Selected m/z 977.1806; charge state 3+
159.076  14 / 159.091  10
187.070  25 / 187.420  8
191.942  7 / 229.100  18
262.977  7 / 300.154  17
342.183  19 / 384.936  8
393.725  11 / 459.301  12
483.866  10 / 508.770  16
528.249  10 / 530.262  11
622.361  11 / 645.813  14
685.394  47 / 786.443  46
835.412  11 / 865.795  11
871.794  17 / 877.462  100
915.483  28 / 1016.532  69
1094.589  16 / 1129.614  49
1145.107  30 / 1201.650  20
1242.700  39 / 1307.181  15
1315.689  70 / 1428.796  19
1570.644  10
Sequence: DALPMLTSTQKWESVLLTETPEKVGR (99%)
Modified residues: none; Chemical formula: C129H213N33O42S; Calculated mass: 2928.5267 Da; Share of listed intensity explained: 88%; Species: Mycolicibacterium smegmatis; Residues the ladder does not order: D1-A2, P4-M5, S8-E13, S14-V15, P21-E22, K23-R26
Marked peaks:
877.462,y23^3
1315.689,y23^2
1016.532,y9
1129.614,y10
685.394,y6
786.443,y7
1242.700,y11
1145.107,y20^2
915.483,y8
187.070,b2
1201.650,y21^2
342.183,internal-LPM
1428.796,y13
229.100,internal-PM
300.154,b3
508.770,y9^2
1094.589,y19^2
1307.181,y23-NH3^2
159.076,a2
459.301,y4
393.725,y7^2
835.412,b15-H2O^2
530.262,internal-PMLTS
159.091,imm. W
528.249,b5

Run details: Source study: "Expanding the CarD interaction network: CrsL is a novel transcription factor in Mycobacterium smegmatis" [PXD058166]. The origin of the sample is Mycolicibacterium smegmatis. Sample conditions: material: cells; genotype: ApeB-FLAG; treatment: anhydrotetracycline induction; dose: 10 ng/mL anhydrotetracycline; time: stationary phase (24 h); medium: Middlebrook 7H9 with 0.2% glycerol and 0.05% Tween 80; extract: anti-FLAG immunoprecipitation eluate. The enzyme used for digestion was trypsin. The mass spectrometer used was Orbitrap Fusion Lumos, with HCD as the fragmentation method.